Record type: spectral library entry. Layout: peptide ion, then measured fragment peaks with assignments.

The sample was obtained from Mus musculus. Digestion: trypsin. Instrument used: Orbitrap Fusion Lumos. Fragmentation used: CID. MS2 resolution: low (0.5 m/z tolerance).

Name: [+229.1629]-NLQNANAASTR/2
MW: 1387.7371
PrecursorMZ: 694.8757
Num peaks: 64
230.17 12
316.27 9 a1
344.19 41 b1
376.27 17
429.34 15 a2
434.26 8 y4
457.30 28 b2
478.32 34
505.27 10 y5
525.85 14
536.31 34
585.35 34 b3
602.32 10
605.91 24
607.30 27
614.96 9
619.35 16 y6
631.40 12
640.98 19
646.06 9
649.05 17
649.93 12
652.43 11
654.51 21
658.38 27
659.01 20
662.63 9
663.42 14
664.40 9
667.96 23
672.66 27
673.66 21
677.11 64
679.84 11
682.86 22
686.24 100 precursor-18(2+)
686.97 13
699.39 9 b4
712.52 17
728.35 15
729.19 9
767.31 13
770.41 23 b5
773.99 11
787.14 55
804.36 30 y8
854.35 17
884.38 23 b6
915.40 9 y9-17
932.43 45 y9
933.45 9 y9 13C
955.47 26 b7
1026.50 34 b8
1027.51 8
1045.47 41 y10
1046.41 9 y10 13C
1113.50 13 b9
1159.48 22
1214.58 13 b10
1230.56 31
1231.56 47
1232.53 37
1233.50 35
1234.53 22
Reliability: confident

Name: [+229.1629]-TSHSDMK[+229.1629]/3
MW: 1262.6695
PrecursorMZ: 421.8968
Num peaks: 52
203.07 2
230.20 2
254.23 2
255.23 1
263.43 1
264.23 18
269.28 2
278.22 16 b3(2+)
287.16 1
298.72 3
307.75 4
312.94 1
321.72 18 b4(2+)
330.32 1
331.20 2
346.41 1
355.31 2
370.24 9 b5-18(2+)
374.24 1
376.28 16 y1
377.23 2 y1 13C
379.22 35 b5(2+)
386.05 1
389.94 5
391.39 1
400.55 20
404.03 1
405.89 4
407.06 1
407.97 2
409.95 7
411.98 1
412.75 2
413.35 2
415.97 100 precursor-18(3+)
435.74 1
444.79 3 b6(2+)
453.70 2
507.30 20 y2
508.30 3 y2 13C
517.53 1
537.25 1
544.38 1
553.53 3
554.47 2
555.26 12 b3
556.24 1 b3 13C
622.30 10 y3
623.24 3 y3 13C
691.31 1
709.38 9 y4
710.39 2 y4 13C
Reliability: confident

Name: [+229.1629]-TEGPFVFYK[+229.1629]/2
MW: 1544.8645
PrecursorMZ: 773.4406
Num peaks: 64
376.19 75 y1
460.24 40 b2
489.33 28 a3
515.31 33 y6(2+)
539.34 35 y2
543.38 30
577.35 45
677.01 31
684.66 33
686.38 74 y3
703.73 39
704.78 63
709.13 37
711.80 44
713.01 30
716.34 38
723.17 28
741.23 45
742.22 41
743.46 42
746.58 66
748.45 53
751.69 71
752.84 39
754.04 47
755.48 90
756.44 77
757.49 30
758.40 36
760.30 34
761.45 37 b5
764.37 63 precursor-18(2+)
805.49 37
818.15 28
823.04 28
829.39 28
838.36 32
848.51 39
860.52 36 b6
864.35 44
865.49 58
876.07 29
885.54 30
901.88 34
954.31 50
964.42 32
971.82 34
972.49 46
973.39 34
978.07 57
978.70 28
979.46 68
1007.51 30 b7
1029.51 54 y6
1030.61 33 y6 13C
1031.62 28
1086.60 100 y7
1215.66 30 y8
1316.80 32
1387.77 58
1388.71 81
1389.72 35
1390.64 39
1391.77 31
Reliability: confident